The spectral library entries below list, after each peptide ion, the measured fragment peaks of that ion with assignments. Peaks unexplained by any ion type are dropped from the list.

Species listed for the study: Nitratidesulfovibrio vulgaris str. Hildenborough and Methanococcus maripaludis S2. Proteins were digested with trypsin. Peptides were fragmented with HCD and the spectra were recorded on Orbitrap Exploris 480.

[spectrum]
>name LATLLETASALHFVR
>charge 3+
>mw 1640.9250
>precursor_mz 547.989
|n|M/Z|Abundance|Annotation|
|:-:|:-:|:-:|:-:|
|1|110.0715|8|immonium H|
|2|145.0974|8|int AT-CO|
|3|157.1341|89|a(2)|
|4|173.0930|15|int AT|
|5|175.1196|21|y(1)|
|6|185.1292|80|b(2)|
|7|187.1449|85|int TL-CO|
|8|197.1292|13|int TL-H2O|
|9|199.1814|21|int LL-CO|
|10|215.1398|80|int TL|
|11|227.1761|15|int LL|
|12|243.1349|32|int LE|
|13|268.1666|64|b(3)-H2O|
|14|274.1879|11|y(2)|
|15|279.6626|14|y(4)^2+|
|16|286.1771|48|b(3)|
|17|310.2135|6|int TLL-H2O|
|18|326.1726|9|int LET-H2O|
|19|328.2243|16|int TLL|
|20|344.1838|14|int LET|
|21|371.2665|10|a(4)|
|22|371.7269|7|y(6)^2+|
|23|381.2518|19|b(4)-H2O|
|24|399.2626|12|b(4)|
|25|415.2378|27|y(7)^2+|
|26|421.2579|45|y(3)|
|27|450.7575|21|y(8)^2+|
|28|457.2675|6|int TLLE|
|29|492.2784|10|y(9)-H2O^2+|
|30|494.3346|5|b(5)-H2O|
|31|501.2816|59|y(9)^2+|
|32|541.9821|6|prec-H2O^3+|
|33|542.3170|9|prec-H2O^3+ M+1|
|34|556.7979|47|y(10)-H2O^2+|
|35|558.3171|84|y(4)|
|36|565.8036|67|y(10)^2+|
|37|613.3419|22|y(11)-H2O^2+|
|38|622.3455|84|y(11)^2+|
|39|671.4023|47|y(5)|
|40|678.8900|19|y(12)^2+|
|41|729.4096|20|y(13)^2+|
|42|742.4376|45|b(7)|
|43|755.9266|8|y(14)-H2O^2+|
|44|764.9330|6|y(14)^2+|
|45|765.4290|11|y(14)^2+ M+1|
|46|829.4716|100|y(7)|
|47|882.4977|5|b(9)-H2O|
|48|900.5096|80|b(9)|
|49|1001.5565|100|y(9)|
|50|1112.5916|11|y(10)-H2O|
|51|1130.6003|72|y(10)|
|52|1243.6840|26|y(11)|
Assignment confidence: 0.99